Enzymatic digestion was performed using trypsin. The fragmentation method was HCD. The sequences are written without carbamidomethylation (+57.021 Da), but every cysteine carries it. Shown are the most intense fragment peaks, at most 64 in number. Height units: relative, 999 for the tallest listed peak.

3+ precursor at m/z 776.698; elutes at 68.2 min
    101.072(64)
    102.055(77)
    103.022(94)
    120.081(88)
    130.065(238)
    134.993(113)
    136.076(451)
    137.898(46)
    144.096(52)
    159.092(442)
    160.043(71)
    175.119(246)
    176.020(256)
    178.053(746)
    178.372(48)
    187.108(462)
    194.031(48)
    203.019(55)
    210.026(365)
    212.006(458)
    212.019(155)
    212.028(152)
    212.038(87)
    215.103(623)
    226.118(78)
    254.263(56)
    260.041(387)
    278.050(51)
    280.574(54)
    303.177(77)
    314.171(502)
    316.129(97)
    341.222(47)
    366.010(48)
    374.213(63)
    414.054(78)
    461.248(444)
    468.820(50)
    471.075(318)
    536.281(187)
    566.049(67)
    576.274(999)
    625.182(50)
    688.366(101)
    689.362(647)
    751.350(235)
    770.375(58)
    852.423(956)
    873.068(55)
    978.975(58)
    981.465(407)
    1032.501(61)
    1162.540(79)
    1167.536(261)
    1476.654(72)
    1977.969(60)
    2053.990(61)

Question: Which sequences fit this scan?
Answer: DVVINFSQEEWEYLDSAQR
Assignment confidence: high, 99%
Also possible: none in contention

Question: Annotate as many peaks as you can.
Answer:
* 175.12 = y1 +R
* 303.18 = y2 +Q
* 374.21 = y3 +A
* 461.25 = y4 +S
* 576.27 = y5 +D
* 689.36 = y6 +L
* 852.42 = y7 +Y
* 981.47 = y8 +E
* 1167.54 = y9 +W
* 215.10 = b2 +DV
* 314.17 = b3 +V
* 688.37 = b6 +INF
* 1032.50 = b9 +SQE
* 1476.65 = b12 +EWE
* 187.11 = a2
* 316.13 = internal EW
* 101.07 = imm Q
* 102.06 = imm E
* 120.08 = imm F
* 136.08 = imm Y
* 159.09 = imm W

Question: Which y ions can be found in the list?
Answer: y1, y2, y3, y4, y5, y6, y7, y8 and y9.

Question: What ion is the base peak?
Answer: m/z 576.274 = y5; the last 5 residues (DSAQR), charge 1+.

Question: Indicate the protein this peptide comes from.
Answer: Zinc finger protein 529 (ZNF529, Q6P280), residues 43 to 61.